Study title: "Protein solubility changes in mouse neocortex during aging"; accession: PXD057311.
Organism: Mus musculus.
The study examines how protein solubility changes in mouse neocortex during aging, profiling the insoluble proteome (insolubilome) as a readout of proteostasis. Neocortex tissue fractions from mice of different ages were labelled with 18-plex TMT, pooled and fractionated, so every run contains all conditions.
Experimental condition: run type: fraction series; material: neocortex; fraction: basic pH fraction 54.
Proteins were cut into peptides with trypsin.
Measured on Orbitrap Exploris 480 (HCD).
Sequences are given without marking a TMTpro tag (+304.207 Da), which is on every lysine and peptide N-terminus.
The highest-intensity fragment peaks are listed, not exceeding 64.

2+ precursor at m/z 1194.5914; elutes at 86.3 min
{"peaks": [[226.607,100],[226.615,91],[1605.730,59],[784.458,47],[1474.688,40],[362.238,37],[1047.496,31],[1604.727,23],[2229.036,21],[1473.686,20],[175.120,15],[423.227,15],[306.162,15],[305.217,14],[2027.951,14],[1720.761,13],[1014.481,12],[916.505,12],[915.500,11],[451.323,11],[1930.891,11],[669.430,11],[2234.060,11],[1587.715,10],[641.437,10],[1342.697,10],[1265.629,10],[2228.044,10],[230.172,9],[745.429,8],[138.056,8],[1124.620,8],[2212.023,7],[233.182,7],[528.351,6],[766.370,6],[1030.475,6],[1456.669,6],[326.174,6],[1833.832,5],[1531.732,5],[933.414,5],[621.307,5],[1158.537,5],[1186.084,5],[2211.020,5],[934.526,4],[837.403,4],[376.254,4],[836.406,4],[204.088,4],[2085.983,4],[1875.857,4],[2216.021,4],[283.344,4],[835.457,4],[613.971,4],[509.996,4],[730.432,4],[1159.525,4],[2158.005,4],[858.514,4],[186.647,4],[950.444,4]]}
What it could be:
* GPPIDMPNSQPNSQSVEMR (0.99)
Error: +6.2 ppm
Peak labels:
784.458 b5
362.238 b1
1047.496 y9
1604.727 y14
1473.686 y13
175.120 y1
423.227 internal-PPID
306.162 y2
305.217 tag ion
916.505 b6 13C
915.500 b6
669.430 b4
1587.715 y14-NH3
641.437 a4
528.351 a3
1030.475 y9-NH3
1456.669 y13-NH3
326.174 internal-PID
933.414 y8-NH3
621.307 y5
1158.537 y10-NH3
1186.084 p-NH3++
837.403 y7 13C
836.406 y7
950.444 y8